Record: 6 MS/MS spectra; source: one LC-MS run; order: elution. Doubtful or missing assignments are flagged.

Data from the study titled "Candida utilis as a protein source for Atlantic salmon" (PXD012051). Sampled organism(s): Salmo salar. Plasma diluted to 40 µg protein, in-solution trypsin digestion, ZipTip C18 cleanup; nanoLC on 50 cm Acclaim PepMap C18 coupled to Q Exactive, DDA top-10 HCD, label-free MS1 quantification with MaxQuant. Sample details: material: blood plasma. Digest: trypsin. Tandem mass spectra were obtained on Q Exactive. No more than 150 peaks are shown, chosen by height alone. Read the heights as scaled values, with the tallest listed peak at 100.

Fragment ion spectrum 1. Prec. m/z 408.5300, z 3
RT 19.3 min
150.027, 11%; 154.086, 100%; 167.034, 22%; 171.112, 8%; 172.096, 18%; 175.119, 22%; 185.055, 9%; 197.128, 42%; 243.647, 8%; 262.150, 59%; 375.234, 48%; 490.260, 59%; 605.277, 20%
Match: M[+15.9949]QKDVDDLSR picked at isotope +1 [near certain, 99%]
Calculated monoisotopic mass: 1221.5660 Da; Matched intensity: 44%; Cleavages seen: 4 of 9; Order not shown by the fragments: M1-D6
Identified fragments: y2 = 262.150; y4 = 490.260; y3 = 375.234; y1 = 175.119

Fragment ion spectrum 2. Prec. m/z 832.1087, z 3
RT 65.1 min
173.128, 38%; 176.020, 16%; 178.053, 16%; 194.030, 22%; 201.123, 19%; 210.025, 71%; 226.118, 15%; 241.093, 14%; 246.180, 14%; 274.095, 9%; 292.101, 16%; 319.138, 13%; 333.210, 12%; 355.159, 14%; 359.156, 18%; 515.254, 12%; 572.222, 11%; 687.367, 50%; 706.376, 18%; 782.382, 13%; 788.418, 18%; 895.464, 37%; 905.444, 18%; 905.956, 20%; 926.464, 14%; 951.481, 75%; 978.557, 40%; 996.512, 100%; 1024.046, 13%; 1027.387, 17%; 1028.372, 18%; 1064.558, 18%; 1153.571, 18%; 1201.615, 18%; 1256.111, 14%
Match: KNGFLFIQTDKHIYTPEQSVK picked at isotope +1 [likely, 80%] or KN[+0.9840]GFLFIQTDKHIYTPEQSVK [long shot, 5%]
Either deamidation, or the instrument picked a heavier isotope.
Protein match: Complement C5 isoform X1 (c5, A0A1S3PRG9)
Identified fragments under the best match: y8 = 951.481; y6 = 687.367; b15-NH3++ = 895.464; b12-H2O++ = 706.376; y9 = 1064.558; y7 = 788.418; y10 = 1201.615; b2-NH3 = 226.118; y2 = 246.180; internal-PEQ = 355.159; internal-NGF = 319.138; y17++ = 1024.046; y3 = 333.210

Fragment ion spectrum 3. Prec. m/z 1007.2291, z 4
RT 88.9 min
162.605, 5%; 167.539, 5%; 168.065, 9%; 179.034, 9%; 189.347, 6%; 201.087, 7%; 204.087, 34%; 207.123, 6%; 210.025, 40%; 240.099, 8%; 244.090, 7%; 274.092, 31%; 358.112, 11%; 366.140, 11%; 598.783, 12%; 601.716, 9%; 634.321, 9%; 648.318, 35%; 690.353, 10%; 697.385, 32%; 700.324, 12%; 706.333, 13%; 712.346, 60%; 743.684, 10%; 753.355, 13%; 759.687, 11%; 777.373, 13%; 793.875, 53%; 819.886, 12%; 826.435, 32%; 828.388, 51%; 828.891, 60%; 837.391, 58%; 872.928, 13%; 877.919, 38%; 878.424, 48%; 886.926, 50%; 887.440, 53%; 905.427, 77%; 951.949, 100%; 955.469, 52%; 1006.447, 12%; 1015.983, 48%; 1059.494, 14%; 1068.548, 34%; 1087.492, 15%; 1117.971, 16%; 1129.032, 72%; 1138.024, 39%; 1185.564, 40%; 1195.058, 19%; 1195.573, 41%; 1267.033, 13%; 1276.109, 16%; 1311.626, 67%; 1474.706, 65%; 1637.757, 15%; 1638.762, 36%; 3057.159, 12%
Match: ASRPFSMQPHGVQYSVEQSGTLYYNELEESYTAKK picked at isotope +1 [likely, 70%] or ASRPFSMQPHGVQYSVEQ[+0.9840]SGTLYYNELEESYTAKK [long shot, 15%]
Either deamidation, or the instrument picked a heavier isotope.
Protein match: ferroxidase (cp, A0A1S3KL83)
Identified fragments under the best match: b8 = 905.427; b21-H2O++ = 1129.032; y11 = 1311.626; y12 = 1474.706; b13++ = 712.346; b15-NH3++ = 828.891; b15++ = 837.391; b14++ = 793.875; y8 = 955.469; b15-H2O++ = 828.388; b16++ = 886.926; b16-NH3++ = 878.424; b22-H2O++ = 1185.564; b21++ = 1138.024; b16-H2O++ = 877.919; y13 iso1 = 1638.762; b12++ = 648.318; y9 = 1068.548; y6 = 697.385; y7 = 826.435; b23++ = 1276.109; y13 = 1637.757; b20++ = 1087.492; b19+++ = 706.333; b7 = 777.373; b11++ = 598.783; internal-NE = 244.090

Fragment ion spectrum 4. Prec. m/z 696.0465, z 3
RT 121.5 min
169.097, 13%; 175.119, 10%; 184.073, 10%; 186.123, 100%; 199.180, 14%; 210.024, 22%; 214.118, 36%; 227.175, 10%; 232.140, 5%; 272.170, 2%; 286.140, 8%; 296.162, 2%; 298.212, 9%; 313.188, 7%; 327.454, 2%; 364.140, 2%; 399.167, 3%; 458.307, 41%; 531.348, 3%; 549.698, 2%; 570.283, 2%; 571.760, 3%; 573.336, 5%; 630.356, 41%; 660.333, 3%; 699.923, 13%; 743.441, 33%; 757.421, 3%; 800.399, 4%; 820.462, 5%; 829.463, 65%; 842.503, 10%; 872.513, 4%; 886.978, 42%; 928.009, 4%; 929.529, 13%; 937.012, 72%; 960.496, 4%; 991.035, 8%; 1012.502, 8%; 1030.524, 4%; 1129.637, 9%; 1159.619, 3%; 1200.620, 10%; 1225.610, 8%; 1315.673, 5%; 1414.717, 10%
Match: NVVDGSDRISLSVLGDILGR picked at isotope +1 [near certain, 99%]
Calculated monoisotopic mass: 2084.1226 Da; Matched intensity: 66%; Cleavages seen: 11 of 19; Protein match: Alpha-2-macroglobulin (LOC106612537, A0ABM3FAY5); Order not shown by the fragments: N1-V2, G5-D7, R8-S12
Identified fragments: a2 = 186.123; y16++ = 829.463; y17++ = 886.978; y6 = 630.356; y4 = 458.307; b2 = 214.118; y7 = 743.441; internal-IL-CO = 199.180; y13++ = 699.923; internal-IL = 227.175; y8 = 842.503; y1 = 175.119; internal-LGD = 286.140; b12-H2O = 1225.610; b3 = 313.188; y5 = 573.336; y2 = 232.140; y16-H2O++ = 820.462; b3-NH3 = 296.162; b11-NH3++ = 570.283

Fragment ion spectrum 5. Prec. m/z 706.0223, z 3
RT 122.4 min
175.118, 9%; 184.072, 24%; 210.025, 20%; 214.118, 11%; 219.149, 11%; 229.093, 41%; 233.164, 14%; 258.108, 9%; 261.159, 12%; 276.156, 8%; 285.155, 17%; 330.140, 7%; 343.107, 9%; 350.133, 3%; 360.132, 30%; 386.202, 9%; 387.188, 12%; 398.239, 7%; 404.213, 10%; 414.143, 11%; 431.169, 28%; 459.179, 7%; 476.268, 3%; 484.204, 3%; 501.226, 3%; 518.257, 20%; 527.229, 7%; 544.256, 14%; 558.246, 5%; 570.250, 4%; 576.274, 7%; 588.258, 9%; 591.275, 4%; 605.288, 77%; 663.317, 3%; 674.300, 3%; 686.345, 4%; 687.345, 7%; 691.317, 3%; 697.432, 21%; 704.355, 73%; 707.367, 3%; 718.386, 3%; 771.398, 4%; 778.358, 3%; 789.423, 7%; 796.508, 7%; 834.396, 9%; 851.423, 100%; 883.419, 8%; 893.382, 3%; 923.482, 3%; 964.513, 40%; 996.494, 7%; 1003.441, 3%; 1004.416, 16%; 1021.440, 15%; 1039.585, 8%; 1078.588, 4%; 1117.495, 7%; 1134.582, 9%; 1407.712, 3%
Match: NNM[+15.9949]AIFSDAGLLFVSNQEK picked at isotope +2 [very likely, 90%]
Calculated monoisotopic mass: 2113.0150 Da; Matched intensity: 56%; Cleavages seen: 9 of 18; Protein match: Complement C3 (LOC106569365, A0A1S3LZ12); Order not shown by the fragments: M3-F6, S7-L11, E18-K19
Identified fragments: y7 = 851.423; y5 = 605.288; y6 = 704.355; b2 = 229.093; y8 = 964.513; y4 = 518.257; internal-IF-CO = 233.164; y3-NH3 = 387.188; internal-IF = 261.159; y3 = 404.213; y3-H2O = 386.202; internal-QE = 258.108; y7-NH3 = 834.396; y5-NH3 = 588.258; y2 = 276.156; internal-SNQ = 330.140; y6-H2O iso1 = 687.345; y6-H2O = 686.345; internal-FSD = 350.133; y4-NH3 = 501.226; y13 = 1407.712

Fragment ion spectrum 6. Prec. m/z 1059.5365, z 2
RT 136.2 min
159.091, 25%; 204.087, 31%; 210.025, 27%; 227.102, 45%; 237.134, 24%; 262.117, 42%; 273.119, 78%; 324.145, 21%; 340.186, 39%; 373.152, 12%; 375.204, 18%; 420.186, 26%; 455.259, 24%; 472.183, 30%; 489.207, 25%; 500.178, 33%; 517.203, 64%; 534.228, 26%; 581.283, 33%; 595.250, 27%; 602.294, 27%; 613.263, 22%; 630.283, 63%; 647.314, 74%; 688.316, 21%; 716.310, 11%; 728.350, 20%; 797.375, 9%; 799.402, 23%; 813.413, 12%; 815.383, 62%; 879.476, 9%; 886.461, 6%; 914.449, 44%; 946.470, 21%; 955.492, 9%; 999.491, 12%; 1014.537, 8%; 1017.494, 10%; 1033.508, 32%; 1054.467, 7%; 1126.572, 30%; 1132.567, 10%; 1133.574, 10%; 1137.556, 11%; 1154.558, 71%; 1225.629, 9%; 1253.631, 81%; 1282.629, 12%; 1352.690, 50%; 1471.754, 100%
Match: SGQFNLPEIVSFGTWHVVT [near certain, 99%]
Calculated monoisotopic mass: 2117.0582 Da; Mass error: +0.1 ppm; Matched intensity: 45%; Cleavages seen: 9 of 18; Order not shown by the fragments: S1-Q3, P7-I9, G13-W15, H16-T19
Identified fragments: y13 = 1471.754; b3 = 273.119; b6 = 647.314; b11-H2O = 1154.558; b5-NH3 = 517.203; b6-NH3 = 630.283; internal-LPE = 340.186; y9 = 1033.508; b5 = 534.228; b4 = 420.186; immonium W = 159.091; y4 = 455.259; y7 = 799.402; y8 = 946.470; y10 iso1 = 1133.574; y10 = 1132.567